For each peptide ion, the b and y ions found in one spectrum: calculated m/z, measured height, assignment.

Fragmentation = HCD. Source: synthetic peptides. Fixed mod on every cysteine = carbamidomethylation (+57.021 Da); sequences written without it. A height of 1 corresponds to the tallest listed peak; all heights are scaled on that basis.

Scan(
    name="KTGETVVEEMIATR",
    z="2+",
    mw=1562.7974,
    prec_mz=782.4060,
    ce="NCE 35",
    x=[175.119,230.150,276.167,287.171,347.204,416.214,460.288,517.262,591.328,616.330,715.398,720.371,849.413,948.482,973.484,1047.550,1148.598,1277.641,1334.662,1435.710],
    relInt=[0.83,0.14,0.07,0.33,0.19,0.17,0.07,0.10,0.24,0.12,0.05,0.36,0.64,1.00,0.05,0.48,0.55,0.40,0.52,0.33],
    ann=["y1","b2","y2","b3","y3","b4","y4","b5","y5","b6","b7","y6","y7","y8","b9","y9","y10","y11","y12","y13"]
)

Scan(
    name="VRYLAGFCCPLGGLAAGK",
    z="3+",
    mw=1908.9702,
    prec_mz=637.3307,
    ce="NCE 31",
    x=[147.113,204.134,256.177,275.171,330.695,346.208,392.240,404.229,419.240,459.293,472.255,484.245,516.314,532.324,552.270,573.336,603.361,660.383,669.328,686.420,783.472,807.451,943.503,967.482,1103.534,1127.512],
    relInt=[0.01,0.10,0.03,0.11,0.01,0.13,0.26,0.08,0.01,0.03,0.09,0.03,0.11,0.09,0.01,0.59,0.16,0.36,0.01,0.20,1.00,0.52,0.18,0.21,0.04,0.15],
    ann=["y1","y2","b2","y3","b6++","y4","y9++","b7++","b3","y5","y10++","b8++","y6","b4","y11++","y7","b5","b6","b11++","y8","y9","b7","y10","b8","y11","b9"]
)

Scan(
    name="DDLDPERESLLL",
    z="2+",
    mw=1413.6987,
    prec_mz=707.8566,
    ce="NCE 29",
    x=[132.102,231.061,245.186,344.145,358.270,459.172,478.774,485.709,529.225,585.767,642.309,730.446,841.369,859.488,956.541,970.411,1057.443,1071.568,1170.527,1184.652,1283.611],
    relInt=[0.20,0.30,0.62,0.23,0.01,0.27,0.13,0.02,0.18,0.16,0.09,0.04,0.03,0.02,0.84,0.04,0.29,0.21,1.00,0.02,0.13],
    ann=["y1","b2","y2","b3","y3","b4","y8++","b8++","b9++","b10++","b11++","y6","b7","y7","y8","b8","b9","y9","b10","y10","b11"]
)

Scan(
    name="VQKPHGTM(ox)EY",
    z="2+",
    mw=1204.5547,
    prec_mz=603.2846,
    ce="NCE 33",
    x=[182.081,228.134,311.124,356.229,374.709,448.226,458.159,489.721,512.748,553.750,559.207,590.341,616.228,647.362,748.410,753.287,850.340,895.445,978.435,1024.488,1106.494],
    relInt=[0.28,0.97,0.05,0.04,0.03,0.14,0.12,0.08,0.34,0.22,0.03,0.20,0.07,0.04,0.08,0.42,1.00,0.10,0.84,0.12,0.07],
    ann=["y1","b2","y2","b3","b7++","b8++","y3","y8++","b9++","y9++","y4","b5","y5","b6","b7","y6","y7","b8","y8","b9","y9"]
)

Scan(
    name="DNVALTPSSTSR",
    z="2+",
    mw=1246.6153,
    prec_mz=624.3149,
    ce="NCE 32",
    x=[175.119,230.077,317.661,329.146,363.199,368.185,400.183,450.231,513.267,537.263,614.314,634.315,735.363,848.447,919.484,1018.553],
    relInt=[0.03,1.00,0.03,0.55,0.01,0.01,0.25,0.02,0.05,0.03,0.04,0.91,0.72,0.59,0.71,0.07],
    ann=["y1","b2","y6++","b3","y3","y7++","b4","y4","b5","y5","b6","y6","y7","y8","y9","y10"]
)

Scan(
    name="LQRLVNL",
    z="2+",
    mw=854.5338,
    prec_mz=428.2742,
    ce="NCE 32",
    x=[132.102,242.150,246.145,256.171,305.705,362.727,398.251,511.335,610.404,614.398,724.446,742.457],
    relInt=[0.44,0.10,0.34,0.12,0.06,0.06,0.66,0.58,1.00,0.52,1.00,0.64],
    ann=["y1","b2","y2","b4++","b5++","b6++","b3","b4","b5","y5","b6","y6"]
)

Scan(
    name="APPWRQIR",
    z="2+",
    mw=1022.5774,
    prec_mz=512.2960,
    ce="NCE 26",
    x=[169.097,175.119,428.251,476.777,849.473,855.495],
    relInt=[0.32,1.00,0.48,0.58,0.53,0.36],
    ann=["b2","y1","y6++","y7++","b7","y6"]
)

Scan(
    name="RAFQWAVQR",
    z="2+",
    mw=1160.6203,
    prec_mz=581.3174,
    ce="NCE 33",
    x=[175.119,303.178,345.180,380.698,473.283,503.272,659.362,689.352,760.389,787.421,859.457,934.489,987.516,1005.526],
    relInt=[1.00,0.10,0.11,0.10,0.13,0.21,0.25,0.26,0.52,0.13,0.53,0.32,0.56,0.58],
    ann=["y1","y2","b5++","b6++","y4","b4","y5","b5","b6","y6","b7","y7","b8","y8"]
)

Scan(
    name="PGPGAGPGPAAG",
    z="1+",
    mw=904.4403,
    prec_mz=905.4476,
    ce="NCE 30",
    x=[147.076,155.081,252.134,309.156,315.166,372.188,380.193,437.214,469.241,526.262,534.267,591.289,597.299,654.321,751.373,759.378,808.395,830.416],
    relInt=[0.04,0.08,0.03,0.09,0.18,0.07,0.32,0.28,1.00,0.73,0.07,0.15,0.11,0.03,0.85,0.20,0.28,0.25],
    ann=["y2","b2","b3","b4","y4","y5","b5","b6","y6","y7","b7","b8","y8","y9","y10","b10","y11","b11"]
)